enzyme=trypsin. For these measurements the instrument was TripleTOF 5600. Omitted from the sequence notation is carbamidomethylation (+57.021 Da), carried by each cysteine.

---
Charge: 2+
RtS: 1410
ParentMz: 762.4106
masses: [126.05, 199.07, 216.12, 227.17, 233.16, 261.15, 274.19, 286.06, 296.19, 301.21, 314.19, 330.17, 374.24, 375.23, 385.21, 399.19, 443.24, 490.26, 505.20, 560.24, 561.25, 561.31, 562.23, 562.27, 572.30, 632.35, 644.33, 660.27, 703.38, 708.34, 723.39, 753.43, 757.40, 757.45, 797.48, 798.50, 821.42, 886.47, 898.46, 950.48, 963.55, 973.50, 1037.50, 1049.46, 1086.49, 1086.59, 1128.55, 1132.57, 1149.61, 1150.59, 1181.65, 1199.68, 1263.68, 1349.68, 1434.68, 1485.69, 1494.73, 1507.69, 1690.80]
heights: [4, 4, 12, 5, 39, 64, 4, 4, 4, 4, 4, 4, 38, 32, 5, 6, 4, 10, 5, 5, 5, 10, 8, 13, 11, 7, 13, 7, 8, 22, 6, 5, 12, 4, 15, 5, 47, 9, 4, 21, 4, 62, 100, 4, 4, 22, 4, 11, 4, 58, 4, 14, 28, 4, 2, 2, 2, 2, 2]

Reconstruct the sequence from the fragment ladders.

Precursor m/z 762.4106, charge 2+, neutral mass 1522.807 Da.

y ions read from the C-terminal end; the starting point is water plus a proton (19.018):
y2 274.19: +255.17 = perhaps R + V (order unknown)
y3 375.23: +101.04 = T
y4 490.26: +115.03 = D
y5 561.31: +71.05 = A
y6 708.34: +147.03 = M(+15.99)
y7 821.42: +113.08 = L/I
y8 950.48: +129.06 = E
y9 1037.50: +87.02 = S
y10 1150.59: +113.09 = L/I
y11 1263.68: +113.09 = L/I
Subtracting the last y ion from MH+: 260.13 = perhaps F + L/I, or L/I + M(+15.99), or P + Y (order unknown)

Start at 1.007 (a proton) and follow the b series from the N-terminus:
b? 374.24: +373.23 = a stretch of undetermined residues
b? 1349.68: +975.44 = a stretch of undetermined residues
Gap from the last b ion to MH+ - H2O: 156.12 = R

From b 1349.68, y 274.19 and the neutral mass: 99.05 = V

That gives [260.13 Da]LLSELM[+15.9949]ADTVR; these steps do not settle the rest. Each L may be isoleucine.

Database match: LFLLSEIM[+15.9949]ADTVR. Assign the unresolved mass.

The gap of 260.13 is LF, calculated 260.152.
Peptide mass: 1522.807 Da (calculated).

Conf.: 99%
Fragment matches: 1037.50: y9, 973.50: y9-CH4SO, 1150.59: y10, 821.42: y7, 233.16: a2, 374.24: b3, 375.23: y3, 1263.68: y11, 1086.59: y10-CH4SO, 708.34: y6, 950.48: y8, 1199.68: y11-CH4SO, 1132.57: y10-H2O, 561.31: y5, 490.26: y4, 886.47: y8-CH4SO, 632.35: y11^2, 1149.61: b10, 274.19: y2, 330.17: internal-LSE, 1349.68: b12